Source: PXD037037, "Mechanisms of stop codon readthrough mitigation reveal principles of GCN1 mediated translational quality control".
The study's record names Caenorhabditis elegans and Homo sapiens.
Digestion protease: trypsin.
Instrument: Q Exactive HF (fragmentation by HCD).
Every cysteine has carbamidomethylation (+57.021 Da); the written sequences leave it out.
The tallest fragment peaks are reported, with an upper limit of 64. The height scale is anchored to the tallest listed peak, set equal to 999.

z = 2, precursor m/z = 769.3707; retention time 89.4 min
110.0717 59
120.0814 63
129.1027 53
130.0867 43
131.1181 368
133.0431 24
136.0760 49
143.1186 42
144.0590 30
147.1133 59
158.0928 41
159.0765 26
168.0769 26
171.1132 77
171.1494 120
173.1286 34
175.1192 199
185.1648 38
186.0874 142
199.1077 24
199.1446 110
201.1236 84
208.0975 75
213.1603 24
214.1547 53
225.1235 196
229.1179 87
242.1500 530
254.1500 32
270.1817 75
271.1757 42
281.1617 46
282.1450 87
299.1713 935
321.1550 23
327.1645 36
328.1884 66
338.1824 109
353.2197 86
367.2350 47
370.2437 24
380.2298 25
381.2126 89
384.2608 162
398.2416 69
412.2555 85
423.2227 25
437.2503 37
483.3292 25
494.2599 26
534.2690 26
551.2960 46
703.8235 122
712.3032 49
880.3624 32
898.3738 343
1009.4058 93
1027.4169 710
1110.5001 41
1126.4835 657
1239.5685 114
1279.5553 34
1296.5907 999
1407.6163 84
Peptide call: IQGLVEEGCN[Deamidated]VYR (0.75)
Assignments: 133.0431 imm. C(cam), 136.0760 imm. Y, 143.1186 internal-GL-CO, 158.0928 y1-NH3, 171.1132 internal-GL, 175.1192 y1, 185.1648 internal-LV-CO, 186.0874 internal-QG, 201.1236 internal-VE-CO, 213.1603 internal-LV, 214.1547 a2, 225.1235 b2-NH3, 229.1179 internal-VE, 242.1500 b2, 270.1817 internal-GLV, 271.1757 a3, 281.1617 b3-H2O, 282.1450 b3-NH3, 299.1713 b3, 321.1550 y2-NH3, 338.1824 y2, 384.2608 a4, 398.2416 internal-QGLV, 412.2555 b4, 437.2503 y3, 534.2690 y4-H2O, 703.8235 y12-H2O++, 712.3032 y5, 880.3624 y7-H2O, 898.3738 y7, 1009.4058 y8-H2O, 1027.4169 y8, 1126.4835 y9, 1239.5685 y10, 1279.5553 y11-NH3, 1296.5907 y11, 1407.6163 y12-NH3